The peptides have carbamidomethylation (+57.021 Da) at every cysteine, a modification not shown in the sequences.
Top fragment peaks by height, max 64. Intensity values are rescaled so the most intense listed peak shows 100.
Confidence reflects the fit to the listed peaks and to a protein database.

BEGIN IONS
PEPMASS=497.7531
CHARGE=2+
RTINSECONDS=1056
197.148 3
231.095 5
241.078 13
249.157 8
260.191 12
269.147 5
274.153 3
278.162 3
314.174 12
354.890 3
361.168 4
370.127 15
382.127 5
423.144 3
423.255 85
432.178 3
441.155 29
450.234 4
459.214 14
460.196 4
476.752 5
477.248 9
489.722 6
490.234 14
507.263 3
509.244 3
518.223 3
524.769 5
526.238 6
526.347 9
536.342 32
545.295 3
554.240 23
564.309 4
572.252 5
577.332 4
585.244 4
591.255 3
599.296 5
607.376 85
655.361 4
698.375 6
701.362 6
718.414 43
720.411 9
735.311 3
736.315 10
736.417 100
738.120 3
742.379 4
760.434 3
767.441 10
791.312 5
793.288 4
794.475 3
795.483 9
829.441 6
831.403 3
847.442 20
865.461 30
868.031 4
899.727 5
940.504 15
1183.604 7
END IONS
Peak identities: 736.417 [y6+], 607.376 [y5+], 423.255 [y3+], 718.414 [y6-H2O+], 536.342 [y4+], 865.461 [y7+], 441.155 [b4-H2O+], 554.240 [b5-H2O+], 847.442 [y7-H2O+], 370.127 [b3-H2O+], 241.078 [b2-H2O+], 260.191 [y2+], 231.095 [a2+], 572.252 [b5+], 735.311 [b6+]
Best hit: EEEAIYIK
Conf.: confident, 99%
Mods: none
Bond coverage: 6 of 7
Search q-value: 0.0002
From protein: Arp2/3 complex 34 kDa subunit (PDIGIT_LOCUS4640, A0A9W4XNI5)
Residues: 245-252

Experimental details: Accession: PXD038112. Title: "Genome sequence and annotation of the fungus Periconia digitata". Sample source (organism): Periconia digitata. Conditions of this sample: strain: Y3 (CNCM I-4278); material: mycelium. Protease used: trypsin. Analysis was carried out on timsTOF Pro.